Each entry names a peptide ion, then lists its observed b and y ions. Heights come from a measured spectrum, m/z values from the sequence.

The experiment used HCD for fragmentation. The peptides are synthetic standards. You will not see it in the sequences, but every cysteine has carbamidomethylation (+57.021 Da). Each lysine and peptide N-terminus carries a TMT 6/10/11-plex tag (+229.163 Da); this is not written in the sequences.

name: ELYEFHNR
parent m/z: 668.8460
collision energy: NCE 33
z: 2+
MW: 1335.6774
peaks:
175.119;859 y1
289.162;240 y2
359.213;819 b1
426.221;180 y3
472.297;450 b2
524.769;270 b6^2+
573.289;779 y4
581.790;340 b7^2+
635.360;330 b3
702.332;200 y5
764.403;999 b4
865.395;350 y6
911.471;699 b5
978.479;539 y7
1048.530;210 b6
1162.573;300 b7
END

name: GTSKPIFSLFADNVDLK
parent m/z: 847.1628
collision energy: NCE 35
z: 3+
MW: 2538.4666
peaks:
287.192;40 b1
376.276;509 y1
388.239;50 b2
416.768;340 b4^2+
465.295;50 b5^2+
475.271;40 b3
489.360;989 y2
521.837;490 b6^2+
595.371;500 b7^2+
604.387;669 y3
638.887;999 b8^2+
695.429;899 b9^2+
703.455;210 y4
768.963;639 b10^2+
804.482;320 b11^2+
817.498;480 y5
832.529;210 b4
861.995;679 b12^2+
919.017;370 b13^2+
929.582;10 b5
932.525;400 y6
968.551;150 b14^2+
1003.562;450 y7
1026.064;370 b15^2+
1033.109;20 y14^2+
1042.666;70 b6
1082.606;40 b16^2+
1127.148;30 y16^2+
1150.631;360 y8
1189.734;70 b7
1263.715;120 y9
1276.767;80 b8
1350.747;140 y10
1389.851;70 b9
1497.815;100 y11
1536.919;60 b10
1610.899;10 y12
1707.952;90 y13
1722.983;30 b12
1837.026;10 b13
END

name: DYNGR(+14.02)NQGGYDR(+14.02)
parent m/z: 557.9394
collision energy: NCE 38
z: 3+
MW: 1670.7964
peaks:
189.135;999 y1
304.162;70 y2
345.197;250 b1
425.224;80 b5^2+
467.225;50 y3
482.246;60 b6^2+
508.260;120 b2
524.246;100 y4
525.757;80 y9^2+
546.275;70 b7^2+
574.786;60 b8^2+
581.268;400 y5
582.779;60 y10^2+
603.297;150 b9^2+
622.303;130 b3
664.311;390 y11^2+
679.325;170 b4
684.828;60 b10^2+
709.326;130 y6
742.342;769 b11^2+
823.369;210 y7
END

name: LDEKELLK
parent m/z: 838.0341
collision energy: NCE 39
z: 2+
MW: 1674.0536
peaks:
343.254;270 b1
376.276;989 y1
458.281;999 b2
489.360;400 y2
537.316;180 b5^2+
544.876;270 y5^2+
587.324;210 b3
593.858;180 b6^2+
602.444;360 y3
609.397;979 y6^2+
650.400;140 b7^2+
666.911;210 y7^2+
731.486;180 y4
944.582;160 b4
1073.624;340 b5
1088.744;120 y5
1186.708;290 b6
1217.787;180 y6
1299.792;230 b7
1332.814;100 y7
END